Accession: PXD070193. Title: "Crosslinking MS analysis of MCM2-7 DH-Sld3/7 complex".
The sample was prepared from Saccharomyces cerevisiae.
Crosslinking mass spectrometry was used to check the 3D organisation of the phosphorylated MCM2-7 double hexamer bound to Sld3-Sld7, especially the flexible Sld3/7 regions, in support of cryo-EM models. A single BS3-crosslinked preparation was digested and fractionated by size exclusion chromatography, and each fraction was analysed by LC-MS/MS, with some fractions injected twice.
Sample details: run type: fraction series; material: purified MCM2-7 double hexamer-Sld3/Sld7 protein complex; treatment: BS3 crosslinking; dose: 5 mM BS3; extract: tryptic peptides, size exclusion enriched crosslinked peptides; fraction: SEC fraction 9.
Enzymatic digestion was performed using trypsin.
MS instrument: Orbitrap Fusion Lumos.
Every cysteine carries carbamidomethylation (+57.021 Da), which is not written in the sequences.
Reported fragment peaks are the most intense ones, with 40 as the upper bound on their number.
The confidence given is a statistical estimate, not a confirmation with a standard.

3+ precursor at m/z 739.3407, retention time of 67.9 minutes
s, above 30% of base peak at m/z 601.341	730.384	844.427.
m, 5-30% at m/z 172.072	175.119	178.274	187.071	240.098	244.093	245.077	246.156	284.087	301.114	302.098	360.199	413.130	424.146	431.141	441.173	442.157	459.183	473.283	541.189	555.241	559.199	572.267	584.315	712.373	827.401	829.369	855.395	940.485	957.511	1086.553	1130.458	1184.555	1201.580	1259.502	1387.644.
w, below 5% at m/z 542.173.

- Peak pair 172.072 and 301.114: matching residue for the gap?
  Subtraction gives 129.042, which matches the residue mass of glutamate (E) (129.043).

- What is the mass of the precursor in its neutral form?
  In daltons, 2215.000, from (m/z − 1.00728) × 3.

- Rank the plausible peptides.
  NGESAIEQGEDEINEQLNAR
Match probability: 99%

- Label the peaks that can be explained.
  172.07 b(2), 175.12 y(1), 187.07 int. GE, 244.09 int. NE, 245.08 int. ED, 246.16 y(2), 284.09 b(3)-17, 301.11 b(3), 302.10 int. GED, 360.20 y(3), 431.14 int. GEDE, 441.17 b(5)-18, 442.16 b(5)-17, 459.18 b(5), 473.28 y(4), 555.24 b(6)-17, 572.27 b(6), 584.32 y(5)-17, 601.34 y(5), 712.37 y(6)-18, 730.38 y(6), 827.40 y(7)-17, 829.37 b(8), 844.43 y(7), 940.49 y(8)-17, 957.51 y(8), 1086.55 y(9), 1130.46 b(11), 1184.56 y(10)-17, 1201.58 y(10), 1259.50 b(12), 1387.64 y(12)

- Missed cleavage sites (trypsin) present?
  The peptide contains none.

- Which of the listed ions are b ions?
  b2, b3, b5, b6, b8, b11 and b12.

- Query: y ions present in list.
  y1, y2, y3, y4, y5, y6, y7, y8, y9, y10 and y12.